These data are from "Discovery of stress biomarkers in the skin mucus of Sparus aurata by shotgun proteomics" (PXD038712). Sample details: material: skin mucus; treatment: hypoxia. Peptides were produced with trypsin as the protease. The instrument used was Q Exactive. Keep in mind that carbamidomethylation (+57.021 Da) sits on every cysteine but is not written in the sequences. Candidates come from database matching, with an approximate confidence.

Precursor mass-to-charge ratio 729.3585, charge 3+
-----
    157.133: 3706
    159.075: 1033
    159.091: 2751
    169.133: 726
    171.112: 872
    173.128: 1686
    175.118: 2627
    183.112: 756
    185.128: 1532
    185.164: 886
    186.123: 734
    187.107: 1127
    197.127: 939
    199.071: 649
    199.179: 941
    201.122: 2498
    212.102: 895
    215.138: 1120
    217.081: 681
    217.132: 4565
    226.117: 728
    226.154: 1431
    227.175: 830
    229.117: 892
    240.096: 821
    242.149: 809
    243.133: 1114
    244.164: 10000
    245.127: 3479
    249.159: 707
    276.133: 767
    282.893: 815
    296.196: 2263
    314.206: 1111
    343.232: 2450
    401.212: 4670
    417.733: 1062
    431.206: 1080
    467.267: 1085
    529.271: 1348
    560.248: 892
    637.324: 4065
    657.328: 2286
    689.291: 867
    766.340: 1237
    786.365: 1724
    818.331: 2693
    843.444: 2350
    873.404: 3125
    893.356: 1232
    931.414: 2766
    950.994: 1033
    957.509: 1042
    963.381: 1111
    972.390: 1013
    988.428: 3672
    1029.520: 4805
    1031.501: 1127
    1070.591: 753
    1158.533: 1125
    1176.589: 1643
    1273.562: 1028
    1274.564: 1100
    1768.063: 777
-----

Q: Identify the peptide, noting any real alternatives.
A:
* LSLISWNVDGLDSEQQPER	0.90

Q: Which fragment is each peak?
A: 159.091 (Imm-W); 173.128 (a2); 175.118 (y1); 183.112 (b2-H2O); 201.122 (b2); 296.196 (b3-H2O); 314.206 (b3); 401.212 (y3); 529.271 (y4); 657.328 (y5); 786.365 (y6); 873.404 (y7); 988.428 (y8); 1158.533 (y10); 1273.562 (y11); 1274.564 (y11 iso1)

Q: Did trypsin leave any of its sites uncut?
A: Missed sites: 0.